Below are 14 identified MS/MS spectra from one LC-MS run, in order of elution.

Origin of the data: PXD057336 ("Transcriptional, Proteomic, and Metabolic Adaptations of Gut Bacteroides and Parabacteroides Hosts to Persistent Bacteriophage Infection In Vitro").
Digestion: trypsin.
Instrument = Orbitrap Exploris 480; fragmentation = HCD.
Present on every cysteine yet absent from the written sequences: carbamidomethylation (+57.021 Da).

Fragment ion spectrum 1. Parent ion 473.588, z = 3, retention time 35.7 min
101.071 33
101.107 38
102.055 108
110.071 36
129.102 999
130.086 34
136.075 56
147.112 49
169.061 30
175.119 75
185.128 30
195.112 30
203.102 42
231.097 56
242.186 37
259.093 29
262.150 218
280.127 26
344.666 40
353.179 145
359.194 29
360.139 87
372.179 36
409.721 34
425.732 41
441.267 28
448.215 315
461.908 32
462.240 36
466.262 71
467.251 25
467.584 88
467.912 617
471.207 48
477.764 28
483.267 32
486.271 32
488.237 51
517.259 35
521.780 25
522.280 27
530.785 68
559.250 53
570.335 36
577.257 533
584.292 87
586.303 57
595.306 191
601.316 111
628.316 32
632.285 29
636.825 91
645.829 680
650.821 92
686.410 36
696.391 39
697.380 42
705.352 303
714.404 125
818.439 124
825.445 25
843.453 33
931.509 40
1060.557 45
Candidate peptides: {"KTEELLKEGESR": "high, 99%"}
Molecular formula: C59H103N17O23; Calculated mass: 1417.7413 Da; Matched intensity: 74%
Ions assigned: 101.11: a1, 102.06: imm(E), 175.12: y1, 203.10: int TE-CO, 231.10: int TE, 242.19: int LK, 259.09: int EE, 262.15: y2, 280.13: y5-H2O++, 344.67: y6-NH3++, 353.18: y6++, 359.19: b3, 360.14: int TEE, 372.18: int EEL, 409.72: y7++, 448.22: y4, 466.26: y8++, 467.58: p-H2O+++, 467.91: p-NH3+++, 471.21: b4-NH3, 477.76: b8-NH3++, 486.27: b8++, 488.24: b4, 521.78: y9-H2O++, 522.28: y9-H2O++ iso1, 530.79: y9++, 559.25: y5-H2O, 577.26: y5, 584.29: b5-NH3, 586.30: y10-H2O++, 595.31: y10++, 601.32: b5, 636.83: y11-H2O++, 645.83: y11++, 686.41: a6, 696.39: b6-H2O, 697.38: b6-NH3, 705.35: y6, 714.40: b6, 818.44: y7, 931.51: y8, 1060.56: y9

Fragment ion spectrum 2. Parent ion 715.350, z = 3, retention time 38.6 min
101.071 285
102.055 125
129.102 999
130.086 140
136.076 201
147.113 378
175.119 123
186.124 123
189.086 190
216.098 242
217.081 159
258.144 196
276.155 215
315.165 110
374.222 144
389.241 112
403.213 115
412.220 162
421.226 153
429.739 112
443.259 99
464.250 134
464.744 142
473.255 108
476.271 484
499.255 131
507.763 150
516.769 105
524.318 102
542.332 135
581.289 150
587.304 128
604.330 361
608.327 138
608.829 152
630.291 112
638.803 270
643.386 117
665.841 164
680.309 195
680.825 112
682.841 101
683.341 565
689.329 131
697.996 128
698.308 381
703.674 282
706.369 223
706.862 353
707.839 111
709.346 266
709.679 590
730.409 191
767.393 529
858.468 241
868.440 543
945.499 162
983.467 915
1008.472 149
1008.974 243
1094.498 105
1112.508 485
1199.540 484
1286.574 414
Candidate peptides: {"KGEKVTSQSSEDTYQSLEK": "high, 99%"}
Molecular formula: C89H146N24O37; Calculated mass: 2143.0281 Da; Matched intensity: 76%
Ions assigned: 101.07: imm(Q), 102.06: imm(E), 129.10: y1-H2O, 130.09: y1-NH3, 136.08: imm(Y), 147.11: y1, 186.12: b2, 189.09: int TS, 216.10: int SQ, 217.08: int SE, 258.14: y2-H2O, 276.16: y2, 315.17: b3, 389.24: y3, 421.23: b8-NH3++, 429.74: b8++, 443.26: b4, 464.25: b9-H2O++, 464.74: b9-NH3++, 473.26: b9++, 476.27: y4, 507.76: b10-H2O++, 516.77: b10++, 524.32: b5-H2O, 542.33: b5, 581.29: b11++, 587.30: y5-NH3, 604.33: y5, 630.29: b12-NH3++, 638.80: b12++, 689.33: b13++, 709.35: p-H2O+++, 709.68: p-NH3+++, 730.41: b7, 767.39: y6, 858.47: b8, 868.44: y7, 945.50: b9, 983.47: y8, 1008.47: y18++, 1008.97: y18++ iso1, 1094.50: y9-H2O, 1112.51: y9, 1199.54: y10, 1286.57: y11

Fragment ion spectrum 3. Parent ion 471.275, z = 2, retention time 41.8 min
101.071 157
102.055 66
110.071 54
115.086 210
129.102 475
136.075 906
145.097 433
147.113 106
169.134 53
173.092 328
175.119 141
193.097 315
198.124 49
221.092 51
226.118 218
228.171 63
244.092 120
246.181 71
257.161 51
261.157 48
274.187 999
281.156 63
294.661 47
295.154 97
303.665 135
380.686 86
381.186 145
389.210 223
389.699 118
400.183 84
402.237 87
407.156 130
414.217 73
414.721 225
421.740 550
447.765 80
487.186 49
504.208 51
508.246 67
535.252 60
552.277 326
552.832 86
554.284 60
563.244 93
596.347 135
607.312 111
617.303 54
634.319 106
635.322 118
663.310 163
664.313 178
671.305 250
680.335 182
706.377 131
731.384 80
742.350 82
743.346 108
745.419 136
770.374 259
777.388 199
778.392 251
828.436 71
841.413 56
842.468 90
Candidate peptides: {"VPGSQLVNK": "fairly high, 90%"}
Molecular formula: C41H72N12O13; Calculated mass: 940.5342 Da; Matched intensity: 15%
Ions assigned: 101.07: imm(Q), 129.10: y1-H2O, 147.11: y1, 169.13: a2, 261.16: y2, 421.74: y8++, 745.42: y7, 842.47: y8
Probable co-eluting peptide: VKNEYPQYDVR (3+, m/z 470.90): 175.12: y1, 228.17: b2, 274.19: y2, 552.28: y4, 634.32: b5, 680.34: y5, 777.39: y6

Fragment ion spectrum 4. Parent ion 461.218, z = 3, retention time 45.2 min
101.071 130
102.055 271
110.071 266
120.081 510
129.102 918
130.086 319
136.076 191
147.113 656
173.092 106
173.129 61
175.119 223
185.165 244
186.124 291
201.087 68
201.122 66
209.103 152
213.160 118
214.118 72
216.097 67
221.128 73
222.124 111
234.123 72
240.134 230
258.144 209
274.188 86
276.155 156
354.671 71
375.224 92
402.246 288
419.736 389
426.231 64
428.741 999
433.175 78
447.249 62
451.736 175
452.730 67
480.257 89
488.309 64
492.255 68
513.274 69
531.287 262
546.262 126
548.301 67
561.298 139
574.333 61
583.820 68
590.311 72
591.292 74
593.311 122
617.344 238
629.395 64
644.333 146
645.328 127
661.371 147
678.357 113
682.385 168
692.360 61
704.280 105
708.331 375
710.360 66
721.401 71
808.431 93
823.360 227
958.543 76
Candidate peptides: {"AEKEMDFEQVR": "high, 99%"}
Molecular formula: C58H92N16O21S; Calculated mass: 1380.6344 Da; Matched intensity: 19%
Ions assigned: 101.07: imm(Q), 102.06: imm(E), 120.08: imm(F), 173.09: a2, 175.12: y1, 201.09: b2, 274.19: y2, 402.25: y3, 513.27: y4-H2O, 531.29: y4, 678.36: y5

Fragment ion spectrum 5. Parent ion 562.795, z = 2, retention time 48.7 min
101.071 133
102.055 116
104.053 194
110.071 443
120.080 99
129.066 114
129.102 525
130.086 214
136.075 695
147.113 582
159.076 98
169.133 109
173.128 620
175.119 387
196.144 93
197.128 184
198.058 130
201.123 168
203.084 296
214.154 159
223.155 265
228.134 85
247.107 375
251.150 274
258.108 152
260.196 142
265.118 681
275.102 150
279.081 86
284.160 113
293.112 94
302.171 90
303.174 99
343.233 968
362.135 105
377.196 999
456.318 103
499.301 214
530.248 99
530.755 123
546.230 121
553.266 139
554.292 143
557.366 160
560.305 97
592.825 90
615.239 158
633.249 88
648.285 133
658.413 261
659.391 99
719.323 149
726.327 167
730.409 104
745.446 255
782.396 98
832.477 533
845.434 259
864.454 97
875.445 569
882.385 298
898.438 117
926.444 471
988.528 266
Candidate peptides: {"EYSSTTIPVK": "high, 99%"}
Molecular formula: C50H81N11O18; Calculated mass: 1123.5761 Da; Matched intensity: 35%
Ions assigned: 102.06: a1, 129.10: y1-H2O, 130.09: y1-NH3, 136.08: imm(Y), 147.11: y1, 265.12: a2, 275.10: b2-H2O, 293.11: b2, 343.23: y3, 362.14: b3-H2O, 456.32: y4, 557.37: y5, 658.41: y6, 745.45: y7, 832.48: y8

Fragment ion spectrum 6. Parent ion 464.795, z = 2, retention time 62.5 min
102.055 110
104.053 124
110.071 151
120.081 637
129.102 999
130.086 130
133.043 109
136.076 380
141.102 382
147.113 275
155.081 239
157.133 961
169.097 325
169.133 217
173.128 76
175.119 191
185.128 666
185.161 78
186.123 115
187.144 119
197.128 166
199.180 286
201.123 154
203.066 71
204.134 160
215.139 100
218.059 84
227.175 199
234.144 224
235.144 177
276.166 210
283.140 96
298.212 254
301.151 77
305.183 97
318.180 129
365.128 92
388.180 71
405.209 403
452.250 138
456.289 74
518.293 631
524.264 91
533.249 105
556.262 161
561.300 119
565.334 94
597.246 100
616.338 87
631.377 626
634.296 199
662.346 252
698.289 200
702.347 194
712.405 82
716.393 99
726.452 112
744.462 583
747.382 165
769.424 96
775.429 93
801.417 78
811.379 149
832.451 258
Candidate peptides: {"ALLLISNGK": "high, 99%"}
Molecular formula: C42H77N11O12; Calculated mass: 927.5753 Da; Matched intensity: 44%
Ions assigned: 129.10: y1-H2O, 130.09: y1-NH3, 147.11: y1, 157.13: a2, 185.13: b2, 186.12: y2-H2O, 204.13: y2, 298.21: b3, 301.15: y3-NH3, 318.18: y3, 388.18: y4-NH3, 405.21: y4, 518.29: y5, 631.38: y6, 726.45: y7-H2O, 744.46: y7

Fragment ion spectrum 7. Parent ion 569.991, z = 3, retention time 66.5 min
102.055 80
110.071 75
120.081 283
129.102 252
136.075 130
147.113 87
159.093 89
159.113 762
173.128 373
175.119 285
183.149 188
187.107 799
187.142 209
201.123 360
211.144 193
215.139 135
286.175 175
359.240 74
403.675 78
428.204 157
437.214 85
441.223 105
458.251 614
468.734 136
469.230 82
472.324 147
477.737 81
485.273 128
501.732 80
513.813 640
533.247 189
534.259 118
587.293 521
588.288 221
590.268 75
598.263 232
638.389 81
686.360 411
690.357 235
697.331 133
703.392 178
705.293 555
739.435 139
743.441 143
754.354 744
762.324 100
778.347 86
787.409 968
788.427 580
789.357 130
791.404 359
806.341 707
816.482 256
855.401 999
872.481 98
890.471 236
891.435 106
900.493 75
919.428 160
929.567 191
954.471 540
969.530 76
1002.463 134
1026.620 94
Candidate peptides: {"KPAVIETPEGDVIAIR": "fairly high, 90%"}
Molecular formula: C76H130N20O24; Calculated mass: 1706.9567 Da; Matched intensity: 7%
Ions assigned: 102.06: imm(E), 175.12: y1, 359.24: y3, 472.32: y4, 485.27: y9++, 638.39: b6, 739.44: b7, 743.44: y7, 872.48: y8, 969.53: y9
Probable co-eluting peptide: RFNDGDTITVEPWR (3+, m/z 569.28): 458.25: y3, 533.25: b4, 587.29: y4, 590.27: b5, 686.36: y5, 705.29: b6, 787.41: y6, 806.34: b7, 900.49: y7, 919.43: b8

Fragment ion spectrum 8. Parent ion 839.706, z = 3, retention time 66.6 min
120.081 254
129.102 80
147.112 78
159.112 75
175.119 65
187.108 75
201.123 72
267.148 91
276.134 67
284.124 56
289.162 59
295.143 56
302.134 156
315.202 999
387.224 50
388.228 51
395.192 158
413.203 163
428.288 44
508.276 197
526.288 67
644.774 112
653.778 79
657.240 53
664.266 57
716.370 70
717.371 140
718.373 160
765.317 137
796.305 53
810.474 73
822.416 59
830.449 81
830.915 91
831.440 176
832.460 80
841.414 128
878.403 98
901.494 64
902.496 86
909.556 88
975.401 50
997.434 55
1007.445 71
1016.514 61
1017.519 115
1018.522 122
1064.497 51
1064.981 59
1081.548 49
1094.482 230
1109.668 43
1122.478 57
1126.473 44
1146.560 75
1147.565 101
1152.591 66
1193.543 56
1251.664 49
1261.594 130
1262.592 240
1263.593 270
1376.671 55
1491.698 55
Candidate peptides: {"QTAHYVDCFTTVSEITNNECK": "fairly high, 90%"}
Molecular formula: C105H161N29O39S2; Calculated mass: 2516.0948 Da; Matched intensity: 19%
Ions assigned: 120.08: imm(F), 129.10: y1-H2O, 147.11: y1, 284.12: b3-NH3, 653.78: b11-H2O++, 664.27: y5, 765.32: y6, 878.40: y7, 975.40: b8, 1007.45: y8, 1094.48: y9, 1122.48: b9, 1193.54: y10

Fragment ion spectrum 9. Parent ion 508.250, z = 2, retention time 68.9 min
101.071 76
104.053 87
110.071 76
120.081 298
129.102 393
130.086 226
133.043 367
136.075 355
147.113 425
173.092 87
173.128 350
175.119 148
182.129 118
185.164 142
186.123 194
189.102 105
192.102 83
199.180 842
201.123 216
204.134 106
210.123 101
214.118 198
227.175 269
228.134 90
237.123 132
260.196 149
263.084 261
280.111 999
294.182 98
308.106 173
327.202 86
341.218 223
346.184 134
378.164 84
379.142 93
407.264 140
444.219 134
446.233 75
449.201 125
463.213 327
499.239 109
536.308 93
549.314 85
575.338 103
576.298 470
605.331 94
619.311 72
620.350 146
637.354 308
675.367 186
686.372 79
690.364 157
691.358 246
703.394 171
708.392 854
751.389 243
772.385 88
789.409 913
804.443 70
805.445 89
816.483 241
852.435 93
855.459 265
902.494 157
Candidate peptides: {"CFATEFLK": "high, 99%"}
Molecular formula: C47H70N10O13S; Calculated mass: 1014.4845 Da; Matched intensity: 39%
Ions assigned: 120.08: imm(F), 129.10: y1-H2O, 130.09: y1-NH3, 133.04: a1, 147.11: y1, 260.20: y2, 280.11: a2, 308.11: b2, 346.18: y6-NH3++, 378.16: int TEF, 379.14: b3, 407.26: y3, 449.20: int FATE, 499.24: p-H2O++, 536.31: y4, 637.35: y5, 691.36: y6-NH3, 708.39: y6, 855.46: y7
Probable co-eluting peptide: IINVLGSDGK (2+, m/z 508.29): 204.13: y2, 227.18: b2, 341.22: b3, 463.21: y5, 576.30: y6, 675.37: y7, 789.41: y8, 902.49: y9

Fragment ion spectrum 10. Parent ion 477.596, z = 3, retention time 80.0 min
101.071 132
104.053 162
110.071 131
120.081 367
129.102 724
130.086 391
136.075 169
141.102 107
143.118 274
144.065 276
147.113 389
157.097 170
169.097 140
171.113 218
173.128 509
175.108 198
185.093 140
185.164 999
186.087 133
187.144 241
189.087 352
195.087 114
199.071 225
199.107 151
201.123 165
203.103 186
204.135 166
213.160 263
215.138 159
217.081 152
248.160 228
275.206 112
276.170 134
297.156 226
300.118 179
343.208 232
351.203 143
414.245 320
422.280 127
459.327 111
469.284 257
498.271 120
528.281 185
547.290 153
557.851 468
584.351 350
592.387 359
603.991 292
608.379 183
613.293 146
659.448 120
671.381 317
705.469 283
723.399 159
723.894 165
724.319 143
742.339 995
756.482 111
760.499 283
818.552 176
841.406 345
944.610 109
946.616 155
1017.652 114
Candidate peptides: {"SIGQFNLSGIAPAR": "fairly high, 90%"}
Molecular formula: C63H103N19O19; Calculated mass: 1429.7678 Da; Matched intensity: 15%
Ions assigned: 101.07: imm(Q), 120.08: imm(F), 173.13: a2, 201.12: b2, 343.21: y3, 414.25: y4, 584.35: y6, 671.38: y7

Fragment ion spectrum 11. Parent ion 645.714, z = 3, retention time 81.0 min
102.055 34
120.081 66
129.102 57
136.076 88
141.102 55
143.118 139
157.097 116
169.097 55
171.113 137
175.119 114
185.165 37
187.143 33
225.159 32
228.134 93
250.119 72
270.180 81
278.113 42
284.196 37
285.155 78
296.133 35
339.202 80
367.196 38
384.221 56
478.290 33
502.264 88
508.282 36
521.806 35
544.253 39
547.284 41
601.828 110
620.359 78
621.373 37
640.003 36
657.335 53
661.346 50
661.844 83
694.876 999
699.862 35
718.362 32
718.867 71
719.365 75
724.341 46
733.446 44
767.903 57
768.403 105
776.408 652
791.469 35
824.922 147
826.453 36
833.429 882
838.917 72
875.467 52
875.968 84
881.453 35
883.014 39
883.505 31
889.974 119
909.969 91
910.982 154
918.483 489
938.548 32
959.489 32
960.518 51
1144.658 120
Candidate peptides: {"VALVTGHIPVSQIASTITK": "fairly high, 90%"}
Molecular formula: C87H151N23O26; Calculated mass: 1934.1201 Da; Matched intensity: 10%
Ions assigned: 129.10: y1-H2O, 143.12: a2, 171.11: b2, 284.20: b3, 620.36: y6, 733.45: y7, 791.47: b8, 883.01: y17++, 1144.66: y11

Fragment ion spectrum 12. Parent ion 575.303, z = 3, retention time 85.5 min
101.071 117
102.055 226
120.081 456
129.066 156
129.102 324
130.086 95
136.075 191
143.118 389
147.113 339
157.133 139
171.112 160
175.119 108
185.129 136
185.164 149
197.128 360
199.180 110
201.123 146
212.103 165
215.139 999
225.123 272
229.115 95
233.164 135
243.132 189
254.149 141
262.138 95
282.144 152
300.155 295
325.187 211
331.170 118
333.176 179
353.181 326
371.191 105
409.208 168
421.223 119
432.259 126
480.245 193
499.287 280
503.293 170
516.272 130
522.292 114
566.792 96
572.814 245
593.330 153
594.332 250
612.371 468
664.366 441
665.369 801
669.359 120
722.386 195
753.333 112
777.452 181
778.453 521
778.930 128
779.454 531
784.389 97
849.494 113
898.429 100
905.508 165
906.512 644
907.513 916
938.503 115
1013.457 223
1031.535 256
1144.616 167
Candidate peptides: {"KAGELLVDNDFLFDK": "high, 99%"}
Molecular formula: C79H122N18O25; Calculated mass: 1722.8829 Da; Matched intensity: 20%
Ions assigned: 102.06: imm(E), 120.08: b3-H2O++, 129.10: y1-H2O, 130.09: y1-NH3, 147.11: y1, 262.14: y2, 409.21: y3, 499.29: b5, 522.29: y4, 612.37: b6, 669.36: y5, 784.39: y6, 898.43: y7, 1013.46: y8
Probable co-eluting peptide: ELGAIALFGEK (2+, m/z 574.32): 243.13: b2, 300.16: b3, 333.18: y3, 371.19: b4, 480.25: y4, 593.33: y5, 664.37: y6, 777.45: y7, 905.51: y9

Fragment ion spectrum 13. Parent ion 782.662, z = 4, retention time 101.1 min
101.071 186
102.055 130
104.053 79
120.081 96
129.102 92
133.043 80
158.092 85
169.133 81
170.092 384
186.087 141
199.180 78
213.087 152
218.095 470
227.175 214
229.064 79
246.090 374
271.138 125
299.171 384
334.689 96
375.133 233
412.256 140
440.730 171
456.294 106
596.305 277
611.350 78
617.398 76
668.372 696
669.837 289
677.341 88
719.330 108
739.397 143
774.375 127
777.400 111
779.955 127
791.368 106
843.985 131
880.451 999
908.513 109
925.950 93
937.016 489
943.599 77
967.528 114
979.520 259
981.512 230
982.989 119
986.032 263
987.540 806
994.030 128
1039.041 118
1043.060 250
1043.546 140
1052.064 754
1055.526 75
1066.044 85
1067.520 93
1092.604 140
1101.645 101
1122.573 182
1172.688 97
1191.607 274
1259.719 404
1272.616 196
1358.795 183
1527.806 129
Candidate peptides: {"NALIQAQNQPVAEVTETEVIVPDPDIAPR": "fairly high, 90%"}
Molecular formula: C136H223N37O47; Calculated mass: 3126.6197 Da; Matched intensity: 29%
Ions assigned: 101.07: imm(Q), 102.06: imm(E), 158.09: a2, 186.09: b2, 299.17: b3, 334.69: y6++, 412.26: b4, 440.73: y8++, 456.29: y4, 611.35: b6, 668.37: y6, 880.45: y8, 979.52: y9, 981.51: b9, 1092.60: y10
Probable co-eluting peptide: NMETGEQSLVSAEELIQTLKK (3+, m/z 783.40): 246.09: b2, 375.13: b3, 617.40: y5, 1101.65: y9, 1172.69: y10, 1259.72: y11, 1358.80: y12

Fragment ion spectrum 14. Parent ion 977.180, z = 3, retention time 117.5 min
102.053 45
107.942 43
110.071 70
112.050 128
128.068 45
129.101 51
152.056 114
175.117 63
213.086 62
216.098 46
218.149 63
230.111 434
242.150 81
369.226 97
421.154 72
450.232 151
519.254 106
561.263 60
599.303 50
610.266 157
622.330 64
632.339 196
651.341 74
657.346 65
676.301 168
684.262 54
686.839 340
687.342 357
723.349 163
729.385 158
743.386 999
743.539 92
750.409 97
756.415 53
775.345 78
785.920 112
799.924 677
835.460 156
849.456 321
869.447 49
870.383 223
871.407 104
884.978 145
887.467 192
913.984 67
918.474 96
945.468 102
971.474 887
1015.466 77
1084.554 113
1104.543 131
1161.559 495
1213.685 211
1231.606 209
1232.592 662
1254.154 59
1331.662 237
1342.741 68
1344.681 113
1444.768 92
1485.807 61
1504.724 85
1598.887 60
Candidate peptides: {"VSVHDIVHPTTGELLVAGGEEITEEVAK": "fairly high, 90%"}
Molecular formula: C128H209N33O45; Calculated mass: 2928.5080 Da; Matched intensity: 49%
Ions assigned: 102.05: imm(E), 110.07: imm(H), 129.10: y1-H2O, 218.15: y2, 599.30: int PTTGEL, 622.33: b12++, 651.34: b6, 686.84: b13++, 687.34: b13++ iso1, 743.39: b14++, 750.41: b7, 799.92: b15++, 849.46: b16++, 869.45: b8-H2O, 884.98: b17++, 887.47: b8, 918.47: y8, 1104.54: y10, 1161.56: y11, 1232.59: y12, 1254.15: y24++, 1331.66: y13